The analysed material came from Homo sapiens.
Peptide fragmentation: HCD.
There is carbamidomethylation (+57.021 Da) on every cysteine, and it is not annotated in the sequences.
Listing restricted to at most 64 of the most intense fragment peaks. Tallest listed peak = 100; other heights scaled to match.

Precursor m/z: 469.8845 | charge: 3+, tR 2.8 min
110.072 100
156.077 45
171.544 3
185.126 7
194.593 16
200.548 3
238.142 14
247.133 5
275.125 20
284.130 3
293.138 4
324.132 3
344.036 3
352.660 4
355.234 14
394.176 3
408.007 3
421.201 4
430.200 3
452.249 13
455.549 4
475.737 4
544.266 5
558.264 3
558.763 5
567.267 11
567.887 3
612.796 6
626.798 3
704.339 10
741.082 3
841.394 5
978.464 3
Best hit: GHRSQ(+0.98)HHHHHH
ID confidence: leaning, 65%
Also possible: GHRSQHHHHHH with an M+1 precursor [doubtful, 25%]
The extra dalton could be deamidation or an isotope peak.
Fragment annotation for the first candidate:
  156.077 y1
  293.138 y2
  430.200 y3
  567.267 b5
  284.130 b5++
  704.339 b6
  352.660 b6++
  841.394 b7
  421.201 b7++
  978.464 b8
  558.264 b9++
  626.798 b10++
  275.125 b5-H2O++
  110.072 immonium H